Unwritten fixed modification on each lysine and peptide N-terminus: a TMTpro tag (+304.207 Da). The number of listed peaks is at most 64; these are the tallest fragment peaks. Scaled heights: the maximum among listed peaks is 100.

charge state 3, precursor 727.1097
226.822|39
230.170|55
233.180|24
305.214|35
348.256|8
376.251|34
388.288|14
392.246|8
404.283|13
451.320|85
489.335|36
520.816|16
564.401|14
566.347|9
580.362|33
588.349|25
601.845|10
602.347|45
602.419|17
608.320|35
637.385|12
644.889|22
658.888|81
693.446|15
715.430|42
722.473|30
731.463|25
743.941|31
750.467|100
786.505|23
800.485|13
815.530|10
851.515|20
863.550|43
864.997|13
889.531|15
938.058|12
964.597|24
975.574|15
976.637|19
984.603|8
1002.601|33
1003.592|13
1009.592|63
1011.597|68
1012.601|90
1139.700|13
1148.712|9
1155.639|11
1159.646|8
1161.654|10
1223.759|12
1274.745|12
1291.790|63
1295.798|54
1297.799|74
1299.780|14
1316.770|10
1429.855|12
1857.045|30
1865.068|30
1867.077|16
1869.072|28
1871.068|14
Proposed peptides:
#1 STDKYLIGLEK | very high, 99%
PTMs: only the fixed ones | Molecular formula: C81[13C]21H170N16[15N]6O28 | Cleavages seen: 9 of 10 | Protein: HTH cro/C1-type domain-containing protein (Bd1749, Q6MM90) | Protein positions: 120-130 | Neutral mass: 2178.307 Da
Peaks accounted for:
750.467 → y4
451.320 → y1
658.888 → b6^2
602.347 → b5^2
863.550 → y5
715.430 → b7^2
608.320 → b3
305.214 → whole tag
580.362 → y2
743.941 → b8^2
786.505 → y8^2
976.637 → y6
520.816 → b4^2
693.446 → y3
864.997 → b10^2
800.485 → b9^2
1139.700 → y7
1429.855 → b7
1316.770 → b6
392.246 → b1

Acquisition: Species: Bdellovibrio bacteriovorus HD100. Recorded for this sample: strain: HD100 and K-12 MG1655; material: cell pellet; genotype: wild type; medium: Ca/HEPES buffer. Proteins were cut into peptides with trypsin. Spectra from Orbitrap Fusion Lumos.